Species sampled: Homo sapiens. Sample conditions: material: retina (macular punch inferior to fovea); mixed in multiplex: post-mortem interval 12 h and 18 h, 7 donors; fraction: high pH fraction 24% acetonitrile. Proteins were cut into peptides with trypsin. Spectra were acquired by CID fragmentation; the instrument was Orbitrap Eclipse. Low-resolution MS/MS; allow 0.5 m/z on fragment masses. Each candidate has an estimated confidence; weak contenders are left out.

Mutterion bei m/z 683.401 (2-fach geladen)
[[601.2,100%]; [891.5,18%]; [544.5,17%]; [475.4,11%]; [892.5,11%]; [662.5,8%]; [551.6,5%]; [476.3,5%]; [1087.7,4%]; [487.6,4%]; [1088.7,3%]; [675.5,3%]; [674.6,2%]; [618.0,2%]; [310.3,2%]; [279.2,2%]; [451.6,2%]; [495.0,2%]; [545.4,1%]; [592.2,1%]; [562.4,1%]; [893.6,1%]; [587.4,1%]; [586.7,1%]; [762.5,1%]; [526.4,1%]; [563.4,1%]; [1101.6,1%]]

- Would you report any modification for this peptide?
  Yes, the peptide carries a TMTpro tag on the N-terminus.

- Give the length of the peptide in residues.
  10 residues in total.

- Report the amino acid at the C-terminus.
  Phenylalanine (F)

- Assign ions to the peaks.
  * 279.2 = y2
* 475.4 = y4
* 476.3 = y4 M+1
* 544.5 = b3-H2O or b8++
* 562.4 = b3
* 674.6 = precursor-H2O++
* 675.5 = b4
* 891.5 = b6
* 892.5 = b6 M+1
* 1087.7 = b8
* 1088.7 = b8 M+1

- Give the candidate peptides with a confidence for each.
  (+304.21)-SAVLSEPVLF - very high, 99%

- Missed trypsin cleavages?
  No.